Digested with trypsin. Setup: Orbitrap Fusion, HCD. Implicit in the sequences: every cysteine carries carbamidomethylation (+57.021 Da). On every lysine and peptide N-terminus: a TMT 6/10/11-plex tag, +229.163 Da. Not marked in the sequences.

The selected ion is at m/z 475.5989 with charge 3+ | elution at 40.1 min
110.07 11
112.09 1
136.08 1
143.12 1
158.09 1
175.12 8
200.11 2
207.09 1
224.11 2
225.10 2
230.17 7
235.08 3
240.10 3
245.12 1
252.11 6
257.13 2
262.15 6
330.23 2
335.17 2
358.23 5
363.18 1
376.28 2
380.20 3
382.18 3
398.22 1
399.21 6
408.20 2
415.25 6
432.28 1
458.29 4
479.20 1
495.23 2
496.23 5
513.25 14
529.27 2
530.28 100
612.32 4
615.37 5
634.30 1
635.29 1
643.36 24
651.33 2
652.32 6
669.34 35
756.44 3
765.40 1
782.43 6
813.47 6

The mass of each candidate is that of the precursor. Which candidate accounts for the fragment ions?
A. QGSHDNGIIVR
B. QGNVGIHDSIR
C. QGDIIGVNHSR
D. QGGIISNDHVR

Select C (QGDIIGVNHSR).

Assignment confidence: 99%
Peak annotations: 175.12 (y1), 262.15 (y2), 399.21 (y3), 200.11 (y3++), 513.25 (y4), 257.13 (y4++), 612.32 (y5), 669.34 (y6), 335.17 (y6++), 782.43 (y7), 358.23 (b1), 415.25 (b2), 530.28 (b3), 643.36 (b4), 756.44 (b5), 813.47 (b6), 158.09 (y1-NH3), 245.12 (y2-NH3), 382.18 (y3-NH3), 496.23 (y4-NH3), 651.33 (y6-H2O), 652.32 (y6-NH3), 765.40 (y7-NH3), 398.22 (b2-NH3), 330.23 (a1), 615.37 (a4), 207.09 (int(HS-H2O)), 224.11 (int(NH-CO)), 225.10 (int(HS)), 252.11 (int(NH)), 408.20 (int(GVNH)), 110.07 (Imm-H), 112.09 (Imm-R-NH3), 230.17 (cleaved tag)